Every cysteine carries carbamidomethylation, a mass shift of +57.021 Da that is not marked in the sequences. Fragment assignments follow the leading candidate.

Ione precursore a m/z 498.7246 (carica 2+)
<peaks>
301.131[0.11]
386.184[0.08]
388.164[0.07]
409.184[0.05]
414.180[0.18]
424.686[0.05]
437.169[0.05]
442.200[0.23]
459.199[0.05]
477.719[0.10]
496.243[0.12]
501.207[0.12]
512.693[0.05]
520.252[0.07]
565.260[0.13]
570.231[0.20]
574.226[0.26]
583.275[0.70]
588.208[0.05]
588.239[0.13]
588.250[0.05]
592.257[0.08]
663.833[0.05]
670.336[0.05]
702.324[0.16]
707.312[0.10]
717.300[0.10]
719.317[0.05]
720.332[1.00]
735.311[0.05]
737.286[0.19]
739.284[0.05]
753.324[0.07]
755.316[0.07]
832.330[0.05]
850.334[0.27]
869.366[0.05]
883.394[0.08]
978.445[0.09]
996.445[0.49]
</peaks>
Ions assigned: 496.243 [y4], 583.275 [y5 +S], 720.332 [y6 +H], 883.394 [y7 +Y], 442.200 [y7++], 414.180 [b3 +(ac)-AYH], 501.207 [b4 +S], 588.239 [b5 +S], 735.311 [b6 +F], 850.334 [b7 +D], 565.260 [y5-H2O], 702.324 [y6-H2O], 570.231 [b5-H2O], 717.300 [b6-H2O], 832.330 [b7-H2O], 386.184 [a3], 707.312 [a6], 996.445 [precursor], 301.131 [YH internal], 388.164 [YHS internal], 437.169 [SSFD internal], 459.199 [HSSF internal]
Top hit: (ac)-AYHSSFDK 0.99
Mods: acetylation on the N-terminus
Precursor mass error: -0.2 ppm
Explained intensity: 76%
Neutral mass: 995.435 Da

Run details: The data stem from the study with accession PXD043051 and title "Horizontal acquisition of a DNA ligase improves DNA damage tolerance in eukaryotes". The sample was obtained from Adineta vaga. The sample: material: whole animal soluble protein extract. The digesting enzyme was trypsin. The instrument in this experiment was timsTOF Pro.